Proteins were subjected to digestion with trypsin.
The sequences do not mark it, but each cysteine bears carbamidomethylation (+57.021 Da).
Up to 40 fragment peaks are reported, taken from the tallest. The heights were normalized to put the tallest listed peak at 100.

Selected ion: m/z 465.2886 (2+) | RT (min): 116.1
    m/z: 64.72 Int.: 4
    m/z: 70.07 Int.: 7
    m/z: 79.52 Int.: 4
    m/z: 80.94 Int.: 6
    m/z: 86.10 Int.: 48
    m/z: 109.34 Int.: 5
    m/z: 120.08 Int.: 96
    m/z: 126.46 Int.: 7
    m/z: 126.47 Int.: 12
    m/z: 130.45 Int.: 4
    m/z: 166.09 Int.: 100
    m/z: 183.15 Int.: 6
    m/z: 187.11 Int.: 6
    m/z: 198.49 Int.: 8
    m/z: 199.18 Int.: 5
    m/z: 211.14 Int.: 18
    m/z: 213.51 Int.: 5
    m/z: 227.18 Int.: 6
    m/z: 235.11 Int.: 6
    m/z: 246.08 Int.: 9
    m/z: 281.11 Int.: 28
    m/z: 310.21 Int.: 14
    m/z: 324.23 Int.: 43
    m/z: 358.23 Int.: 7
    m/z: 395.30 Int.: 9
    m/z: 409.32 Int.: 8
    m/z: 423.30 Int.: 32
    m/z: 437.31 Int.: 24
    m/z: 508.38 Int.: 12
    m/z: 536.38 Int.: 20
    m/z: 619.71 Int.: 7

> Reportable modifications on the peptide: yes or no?
No modifications to list.

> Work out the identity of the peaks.
166.09 is y1 +F, 281.11 is y2 +D, 310.21 is b3 +VPL, 423.30 is b4 +L, 536.38 is b5 +L, 395.30 is a4, 183.15 is internal PL-CO, 199.18 is internal LL-CO, 211.14 is internal PL, 227.18 is internal LL, 324.23 is internal PLL, 437.31 is internal PLLL, 70.07 is immonium P, 86.10 is immonium L/I, 120.08 is immonium F

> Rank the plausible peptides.
VPLLLLDF
Reliability: confident, 99%

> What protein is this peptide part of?
Transcription initiation factor TFIID subunit 9 (SMACR_02869, A0A8S8ZV69), residues 118 to 125.

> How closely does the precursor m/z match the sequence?
From the calculated m/z, 465.2890, an error of -0.8 ppm follows.

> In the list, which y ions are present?
y1 and y2.

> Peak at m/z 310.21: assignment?
The peak at m/z 310.21 is assigned to b3, which represents the first 3 residues (VPL), charge 1+.